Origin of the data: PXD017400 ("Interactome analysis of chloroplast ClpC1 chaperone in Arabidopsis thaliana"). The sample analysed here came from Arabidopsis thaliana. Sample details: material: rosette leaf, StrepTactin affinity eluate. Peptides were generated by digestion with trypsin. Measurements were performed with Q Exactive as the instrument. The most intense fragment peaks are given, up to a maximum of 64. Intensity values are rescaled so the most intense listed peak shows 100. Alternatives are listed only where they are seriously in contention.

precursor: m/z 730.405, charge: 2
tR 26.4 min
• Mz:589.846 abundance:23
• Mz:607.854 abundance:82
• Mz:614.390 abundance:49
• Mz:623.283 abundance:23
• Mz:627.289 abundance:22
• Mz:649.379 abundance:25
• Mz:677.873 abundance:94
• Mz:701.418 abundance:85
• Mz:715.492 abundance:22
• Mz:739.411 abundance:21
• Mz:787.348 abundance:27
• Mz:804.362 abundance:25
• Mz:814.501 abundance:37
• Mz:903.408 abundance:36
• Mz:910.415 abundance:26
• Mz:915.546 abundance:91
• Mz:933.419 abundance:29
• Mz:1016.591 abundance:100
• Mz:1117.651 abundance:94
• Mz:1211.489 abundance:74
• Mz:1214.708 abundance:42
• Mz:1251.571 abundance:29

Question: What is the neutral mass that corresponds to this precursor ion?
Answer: It comes to 1458.795 Da, via (m/z − 1.00728) × 2.

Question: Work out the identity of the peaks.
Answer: 614.39 -> y(6), 701.42 -> y(7) +S, 814.50 -> y(8) +L, 915.55 -> y(9) +T, 1016.59 -> y(10) +T, 1117.65 -> y(11) +T, 1214.71 -> y(12) +P, 607.85 -> y(12)^2, 649.38 -> y(13)-H2O^2, 677.87 -> y(14)-H2O^2

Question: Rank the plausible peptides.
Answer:
* SGTPTTTLSPSLVAK (confident, 99%)

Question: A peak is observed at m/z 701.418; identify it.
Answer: The ion y(7) accounts for m/z 701.418: the last 7 residues (SPSLVAK), charge 1+.

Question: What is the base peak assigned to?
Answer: The m/z 1016.591 peak is y(10), meaning the last 10 residues (TTLSPSLVAK), charge 1+.

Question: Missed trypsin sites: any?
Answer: No missed sites.